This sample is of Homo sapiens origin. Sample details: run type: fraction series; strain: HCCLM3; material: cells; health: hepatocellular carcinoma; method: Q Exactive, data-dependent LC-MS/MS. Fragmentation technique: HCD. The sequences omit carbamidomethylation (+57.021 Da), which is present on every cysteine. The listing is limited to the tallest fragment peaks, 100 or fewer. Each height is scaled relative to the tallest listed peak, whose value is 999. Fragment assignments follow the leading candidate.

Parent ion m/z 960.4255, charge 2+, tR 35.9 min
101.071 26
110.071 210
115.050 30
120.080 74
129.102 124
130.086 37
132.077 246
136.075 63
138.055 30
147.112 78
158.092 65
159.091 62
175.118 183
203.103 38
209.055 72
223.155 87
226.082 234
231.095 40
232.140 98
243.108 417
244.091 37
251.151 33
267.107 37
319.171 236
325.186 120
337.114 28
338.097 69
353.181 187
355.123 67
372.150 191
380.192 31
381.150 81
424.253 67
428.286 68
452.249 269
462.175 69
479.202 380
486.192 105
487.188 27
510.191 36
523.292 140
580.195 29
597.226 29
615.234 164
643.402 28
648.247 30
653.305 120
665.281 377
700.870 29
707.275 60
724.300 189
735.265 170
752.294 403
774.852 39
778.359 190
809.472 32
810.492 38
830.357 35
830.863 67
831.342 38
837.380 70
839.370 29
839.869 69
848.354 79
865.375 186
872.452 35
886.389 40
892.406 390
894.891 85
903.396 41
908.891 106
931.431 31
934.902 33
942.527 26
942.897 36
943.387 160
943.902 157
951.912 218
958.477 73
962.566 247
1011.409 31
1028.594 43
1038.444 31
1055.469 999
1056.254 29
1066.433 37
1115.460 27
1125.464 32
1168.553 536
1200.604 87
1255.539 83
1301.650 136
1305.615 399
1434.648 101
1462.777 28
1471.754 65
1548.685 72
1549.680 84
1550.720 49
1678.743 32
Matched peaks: 175.118: y1 +R | 232.140: y2 +G | 319.171: y3 +S | 479.202: y4 +C | 665.281: y5 +W | 778.359: y6 +L | 892.406: y7 +N | 1055.469: y8 +Y | 1168.553: y9 +I | 1305.615: y10 +H | 653.305: y10^2+ | 1434.648: y11 +E | 1548.685: y12 +N | 774.852: y12^2+ | 839.370: y13^2+ +E | 903.396: y14^2+ +Q | 243.108: b2 +NQ | 372.150: b3 +E | 486.192: b4 +N | 615.234: b5 +E | 752.294: b6 +H | 865.375: b7 +I | 158.092: y1-NH3 | 462.175: y4-NH3 | 648.247: y5-NH3 | 1038.444: y8-NH3 | 830.863: y13-NH3^2+ | 894.891: y14-NH3^2+ | 226.082: b2-NH3 | 355.123: b3-NH3 | 597.226: b5-H2O | 735.265: b6-NH3 | 848.354: b7-NH3 | 1011.409: b8-NH3 | 1125.464: b9-NH3 | 724.300: a6 | 837.380: a7 | 951.912: p-NH3^2+ | 223.155: int HI-CO | 244.091: int EN | 251.151: int HI | 267.107: int EH | 380.192: int EHI | 381.150: int NEH | 510.191: int ENEH | 101.071: immonium Q | 110.071: immonium H | 136.075: immonium Y | 159.091: immonium W | 1549.680: y12 M+1
Peptide candidates:
1. NQENEHIYNLWCSGR [0.99]
Formula: C81H118N26O27S; Protein's organism: Homo sapiens; Residues whose order the peaks leave open: none